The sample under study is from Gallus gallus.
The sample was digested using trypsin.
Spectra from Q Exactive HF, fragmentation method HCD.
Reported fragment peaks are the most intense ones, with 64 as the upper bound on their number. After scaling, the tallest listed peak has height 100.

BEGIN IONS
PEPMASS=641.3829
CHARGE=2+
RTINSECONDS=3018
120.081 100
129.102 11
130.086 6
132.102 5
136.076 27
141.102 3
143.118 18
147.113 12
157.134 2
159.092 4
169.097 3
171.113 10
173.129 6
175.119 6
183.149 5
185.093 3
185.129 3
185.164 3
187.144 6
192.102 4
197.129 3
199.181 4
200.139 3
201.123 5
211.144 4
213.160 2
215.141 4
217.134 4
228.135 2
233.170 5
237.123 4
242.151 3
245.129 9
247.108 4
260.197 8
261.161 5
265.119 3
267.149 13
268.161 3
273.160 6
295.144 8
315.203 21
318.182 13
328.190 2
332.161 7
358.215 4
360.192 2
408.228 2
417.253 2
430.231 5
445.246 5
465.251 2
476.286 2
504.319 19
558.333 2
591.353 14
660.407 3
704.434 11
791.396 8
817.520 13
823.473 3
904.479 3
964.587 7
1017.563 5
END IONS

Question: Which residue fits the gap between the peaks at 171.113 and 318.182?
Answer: A residue mass of 147.068, that of phenylalanine (F), matches the observed gap of 147.069.

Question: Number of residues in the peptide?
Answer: It has 11 residues.

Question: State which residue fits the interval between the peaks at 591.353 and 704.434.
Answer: The gap amounts to 113.081; the matching residue is leucine or isoleucine (L/I) at residue mass 113.084.

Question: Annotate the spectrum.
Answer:
imm. F	120.08
y1-H2O	129.10
y1-NH3	130.09
a2	143.12
y1	147.11
b2	171.11
int(IS-CO)	173.13
int(SP)	185.09
int(IS)	201.12
int(PF-CO)	217.13
int(PF)	245.13
y2	260.20
int(LF)	261.16
int(FF-CO)	267.15
int(FF)	295.14
b3	318.18
int(SPF)	332.16
int(PFI)	358.22
int(LFF)	408.23
int(ISPF)	445.25
b4	465.25
y4	504.32
y5	591.35
y6	704.43
y7	817.52
y8	964.59

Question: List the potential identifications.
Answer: GLFFLISPFIK
Estimated confidence: almost certain, 99%
Alternative assignments: none

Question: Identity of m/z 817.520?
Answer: Ion: y7. m/z: 817.520. Corresponds to the last 7 residues (LISPFIK), charge 1+.